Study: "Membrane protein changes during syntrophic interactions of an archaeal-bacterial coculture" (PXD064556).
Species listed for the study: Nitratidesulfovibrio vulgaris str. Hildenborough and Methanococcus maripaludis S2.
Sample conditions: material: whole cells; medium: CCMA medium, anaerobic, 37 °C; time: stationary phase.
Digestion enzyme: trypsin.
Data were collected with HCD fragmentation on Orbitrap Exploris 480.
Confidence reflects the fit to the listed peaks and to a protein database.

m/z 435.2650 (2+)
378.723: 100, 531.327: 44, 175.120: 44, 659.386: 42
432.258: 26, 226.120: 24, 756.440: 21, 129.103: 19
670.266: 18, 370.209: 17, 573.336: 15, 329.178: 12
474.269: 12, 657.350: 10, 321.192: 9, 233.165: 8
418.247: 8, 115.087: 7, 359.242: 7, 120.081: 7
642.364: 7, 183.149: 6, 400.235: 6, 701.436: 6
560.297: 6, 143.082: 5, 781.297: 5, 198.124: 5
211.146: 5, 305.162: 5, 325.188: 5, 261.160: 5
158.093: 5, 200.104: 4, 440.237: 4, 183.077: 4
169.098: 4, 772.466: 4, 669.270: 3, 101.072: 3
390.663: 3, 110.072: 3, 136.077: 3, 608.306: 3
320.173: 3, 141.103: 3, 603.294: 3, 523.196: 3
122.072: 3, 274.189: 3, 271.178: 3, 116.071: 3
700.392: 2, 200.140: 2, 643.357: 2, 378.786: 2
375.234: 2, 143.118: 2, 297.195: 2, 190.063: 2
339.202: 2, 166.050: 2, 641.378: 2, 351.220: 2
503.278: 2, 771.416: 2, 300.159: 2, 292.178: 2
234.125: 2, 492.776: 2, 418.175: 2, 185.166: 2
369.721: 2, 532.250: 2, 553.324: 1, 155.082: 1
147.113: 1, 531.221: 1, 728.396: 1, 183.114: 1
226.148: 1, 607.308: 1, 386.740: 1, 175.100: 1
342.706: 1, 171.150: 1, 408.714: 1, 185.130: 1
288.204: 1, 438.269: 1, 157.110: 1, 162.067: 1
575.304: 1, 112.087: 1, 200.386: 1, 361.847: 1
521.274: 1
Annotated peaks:
immonium Q: 101.072
immonium R-NH3: 112.087
y1-H2O: 157.110
y1-NH3: 158.093
y1: 175.120
a2: 183.149
int(PQ-CO): 198.124
b2: 211.146
int(PQ): 226.120
y2: 274.189
b3-H2O: 321.192
int(PQV): 325.188
b3: 339.202
y7-H2O++: 369.721
y7-NH3++: 370.209
y3: 375.234
y7++: 378.723
y4: 432.258
b4: 438.269
y5: 531.327
y6-H2O: 641.378
y6-NH3: 642.364
y6: 659.386
y7: 756.440
Interpretation: IPQVGTVR, 99%
Mods: none | Theoretical neutral mass: 868.5131 Da | Precursor mass error: +2.8 ppm | Intensity explained: 58% | Backbone bonds with an ion: 7 of 7 | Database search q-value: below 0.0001 | Measured neutral mass: 868.515 Da | Residues the ladder does not order: none